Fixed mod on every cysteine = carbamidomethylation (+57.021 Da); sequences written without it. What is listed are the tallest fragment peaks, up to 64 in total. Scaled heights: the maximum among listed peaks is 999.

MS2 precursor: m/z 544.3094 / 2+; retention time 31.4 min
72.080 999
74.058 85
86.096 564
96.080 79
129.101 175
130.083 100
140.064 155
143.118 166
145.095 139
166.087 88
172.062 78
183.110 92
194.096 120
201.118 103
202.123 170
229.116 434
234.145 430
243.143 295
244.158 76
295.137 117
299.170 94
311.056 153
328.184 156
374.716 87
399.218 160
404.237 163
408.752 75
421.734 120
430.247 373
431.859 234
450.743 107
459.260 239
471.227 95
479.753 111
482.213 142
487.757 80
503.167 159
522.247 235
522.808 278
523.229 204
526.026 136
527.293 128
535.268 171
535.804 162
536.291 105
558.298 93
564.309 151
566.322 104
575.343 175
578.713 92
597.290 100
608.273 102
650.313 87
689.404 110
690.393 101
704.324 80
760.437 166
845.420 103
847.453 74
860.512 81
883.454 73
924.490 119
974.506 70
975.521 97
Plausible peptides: {"LDVANK[Carbamyl]AVSK": "very likely, 85%"}
Chemical formula: C46H82N14O16; Error: +0.8 ppm; Intensity explained: 43%; Bond coverage: 6 of 9
Interpreted peaks: y2 = 234.15; y5 = 575.34; y6 = 689.40; y7 = 760.44; y8^2 = 430.25; y9 = 974.51; y9^2 = 487.76; b2 = 229.12; b3 = 328.18; b4 = 399.22; y1-H2O = 129.10; y1-NH3 = 130.08; y8-NH3^2 = 421.73; b9-NH3 = 924.49; a2 = 201.12; precursor-NH3^2 = 535.80; imm(V) = 72.08; imm(L/I) = 86.10

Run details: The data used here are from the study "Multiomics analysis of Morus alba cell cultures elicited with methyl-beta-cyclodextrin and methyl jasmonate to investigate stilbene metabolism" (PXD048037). Sampled organism(s): Morus alba. Sample conditions: material: suspension culture cells; extract: total protein, phenol extraction, tryptic digest. enzyme=trypsin. Fragmentation was carried out by CID, with 6550 iFunnel Q-TOF LC/MS as the instrument.